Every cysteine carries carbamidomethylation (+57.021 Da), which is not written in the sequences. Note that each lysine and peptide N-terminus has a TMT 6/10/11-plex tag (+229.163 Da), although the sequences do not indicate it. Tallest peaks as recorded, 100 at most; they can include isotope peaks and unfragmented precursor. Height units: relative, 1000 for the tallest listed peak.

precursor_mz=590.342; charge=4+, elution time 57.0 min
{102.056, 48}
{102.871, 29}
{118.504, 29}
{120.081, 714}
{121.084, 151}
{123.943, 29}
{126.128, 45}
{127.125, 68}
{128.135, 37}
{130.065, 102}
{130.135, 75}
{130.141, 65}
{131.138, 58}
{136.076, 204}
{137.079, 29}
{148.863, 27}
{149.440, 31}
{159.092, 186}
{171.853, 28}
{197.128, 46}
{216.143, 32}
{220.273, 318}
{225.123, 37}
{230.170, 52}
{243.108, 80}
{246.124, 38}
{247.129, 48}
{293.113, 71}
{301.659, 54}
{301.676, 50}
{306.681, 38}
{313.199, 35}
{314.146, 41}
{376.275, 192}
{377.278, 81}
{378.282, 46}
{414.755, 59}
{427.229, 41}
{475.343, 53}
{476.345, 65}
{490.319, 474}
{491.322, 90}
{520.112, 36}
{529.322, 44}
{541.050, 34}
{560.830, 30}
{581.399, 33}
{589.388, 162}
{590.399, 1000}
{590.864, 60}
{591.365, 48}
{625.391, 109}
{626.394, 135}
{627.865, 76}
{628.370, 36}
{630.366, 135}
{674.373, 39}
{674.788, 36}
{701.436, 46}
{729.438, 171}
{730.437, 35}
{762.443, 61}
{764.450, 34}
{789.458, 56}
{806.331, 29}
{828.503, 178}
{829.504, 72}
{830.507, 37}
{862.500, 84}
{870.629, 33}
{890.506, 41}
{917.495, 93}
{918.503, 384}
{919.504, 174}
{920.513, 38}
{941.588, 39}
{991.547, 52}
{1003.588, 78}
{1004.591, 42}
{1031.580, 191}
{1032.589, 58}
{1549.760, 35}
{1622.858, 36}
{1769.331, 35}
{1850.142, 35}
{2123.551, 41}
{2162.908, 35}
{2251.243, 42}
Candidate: GIETVVIANQIESWVNK
Confidence: firm, 99%
Calculated monoisotopic mass: 2357.3360 Da
Intensity explained: 29%
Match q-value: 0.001
Organism: Oceanidesulfovibrio marinus
Residues whose order the peaks leave open: G1-E3, A8-I11, S13-V15
What each peak is:
490.319	y2
376.275	y1
159.092	Imm-W
828.503	b6
729.438	b5
630.366	b4
491.322	y2 iso1
862.500	y5
377.278	y1 iso1
130.135	reporter ion
829.504	b6 iso1
127.125	reporter ion
130.141	reporter ion
131.138	reporter ion
991.547	y6
230.170	whole tag
102.056	Imm-E
701.436	a5
126.128	reporter ion
529.322	b3
314.146	int(ANQ)
427.229	int(IANQ)
941.588	b7
830.507	b6 iso2
128.135	reporter ion
730.437	b5 iso1

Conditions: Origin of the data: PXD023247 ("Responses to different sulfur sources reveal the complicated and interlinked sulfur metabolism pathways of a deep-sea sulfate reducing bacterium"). Species sampled: Oceanidesulfovibrio marinus. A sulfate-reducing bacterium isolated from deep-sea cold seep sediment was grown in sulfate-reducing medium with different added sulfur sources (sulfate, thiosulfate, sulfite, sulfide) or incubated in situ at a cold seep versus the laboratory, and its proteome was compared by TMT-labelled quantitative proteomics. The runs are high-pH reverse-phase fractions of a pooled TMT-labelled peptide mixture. Experimental condition: run type: fraction series; strain: CS1; material: cells. Protein cleavage by trypsin. Run on Q Exactive Plus, fragmented with HCD.